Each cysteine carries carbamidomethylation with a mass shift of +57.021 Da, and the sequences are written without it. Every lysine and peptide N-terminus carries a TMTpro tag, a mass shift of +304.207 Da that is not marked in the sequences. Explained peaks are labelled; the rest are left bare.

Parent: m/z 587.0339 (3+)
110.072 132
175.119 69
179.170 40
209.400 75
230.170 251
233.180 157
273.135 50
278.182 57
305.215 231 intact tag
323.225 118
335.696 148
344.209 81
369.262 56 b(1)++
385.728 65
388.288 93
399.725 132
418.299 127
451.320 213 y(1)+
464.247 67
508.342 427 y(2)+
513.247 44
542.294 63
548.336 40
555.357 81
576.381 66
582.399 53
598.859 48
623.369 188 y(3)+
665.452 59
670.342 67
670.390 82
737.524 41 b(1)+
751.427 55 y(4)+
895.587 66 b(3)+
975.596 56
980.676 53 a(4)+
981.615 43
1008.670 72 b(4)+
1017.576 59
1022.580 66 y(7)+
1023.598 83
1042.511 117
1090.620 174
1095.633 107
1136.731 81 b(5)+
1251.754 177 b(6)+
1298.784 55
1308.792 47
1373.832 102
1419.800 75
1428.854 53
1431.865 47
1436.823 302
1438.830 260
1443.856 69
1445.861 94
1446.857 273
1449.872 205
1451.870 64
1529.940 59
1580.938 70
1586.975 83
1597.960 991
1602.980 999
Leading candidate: KGTLQN(deam)GK (very high)
Modified residues: deamidation on N6
Molecular formula: C59[13C]21H138N14[15N]6O22
Monoisotopic mass: 1758.0821 Da
Error: -1.3 ppm
Backbone bonds with an ion: 6 of 7
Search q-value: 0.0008
Organism: Python bivittatus
Measured neutral mass: 1758.080 Da

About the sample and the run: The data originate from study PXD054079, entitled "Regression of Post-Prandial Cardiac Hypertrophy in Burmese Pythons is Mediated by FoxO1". Material from Python bivittatus was analysed. Experimental condition: material: heart ventricle tissue; mixed: pooled feeding timepoints (TMT multiplex). Proteolysis was carried out with trypsin. For these measurements the instrument was Q Exactive HF-X. The peak lists were processed by MaxQuant, which moves fragments of known charge to their 1+ m/z.